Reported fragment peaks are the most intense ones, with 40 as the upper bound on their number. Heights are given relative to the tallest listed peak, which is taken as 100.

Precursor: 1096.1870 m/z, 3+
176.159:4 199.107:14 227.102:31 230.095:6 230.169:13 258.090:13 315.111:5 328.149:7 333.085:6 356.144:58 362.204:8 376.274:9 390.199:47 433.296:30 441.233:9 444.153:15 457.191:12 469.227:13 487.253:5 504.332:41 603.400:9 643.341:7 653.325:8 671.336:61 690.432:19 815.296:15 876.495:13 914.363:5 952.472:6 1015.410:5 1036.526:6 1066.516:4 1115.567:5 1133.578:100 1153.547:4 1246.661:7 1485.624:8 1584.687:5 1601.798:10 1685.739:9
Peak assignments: {"y1": 376.274, "y2": 433.296, "y3": 504.332, "y4": 603.400, "y5": 690.432, "y7": 876.495, "y8": 1036.526, "y9": 1133.578, "y10": 1246.661, "y13": 1601.798, "b1": 390.199, "b2": 487.253, "b4": 671.336, "b7": 952.472, "b9": 1066.516, "b10": 1153.547, "b13": 1485.624, "b14": 1584.687, "b15": 1685.739, "y9-H2O": 1115.567, "b4-H2O": 653.325, "a1": 362.204, "a4": 643.341, "int(TP)": 199.107, "int(PE)": 227.102, "int(PC(+57.02)-CO)": 230.095, "int(PC(+57.02))": 258.090, "int(PC(+57.02)G)": 315.111, "int(TPE)": 328.149, "int(C(+57.02)GD)": 333.085, "int(PEE)": 356.144, "int(PC(+57.02)GE)": 444.153, "int(TPEE)": 457.191, "int(PEEI)": 469.227, "tag ion": 230.169}
Peptide call: (+229.16)-C(+57.02)PPSPPSGGSC(+57.02)GDVTPEEIPC(+57.02)GESVAGK(+229.16) (near certain)
PTMs: a TMT 6/10/11-plex tag on the N-terminus, carbamidomethylation on C1, carbamidomethylation on C11, carbamidomethylation on C21 and a TMT 6/10/11-plex tag on K28; Formula: C131[13C]8H222N34[15N]2O49S3; Backbone bonds with an ion: 18 of 27; Source protein: Uncharacterized protein (NEMVEDRAFT_v1g207973, A7S7G4); Location: 257-284; Residues the ladder does not order: P3-S4, P5-S7, C11-D13, P16-E18, G22-E23

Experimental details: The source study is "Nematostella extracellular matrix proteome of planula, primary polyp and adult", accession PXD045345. Species: Nematostella vectensis. Sample conditions: material: decellularized mesoglea (extracellular matrix). Peptides were produced with trypsin as the protease. Which instrument? Q Exactive.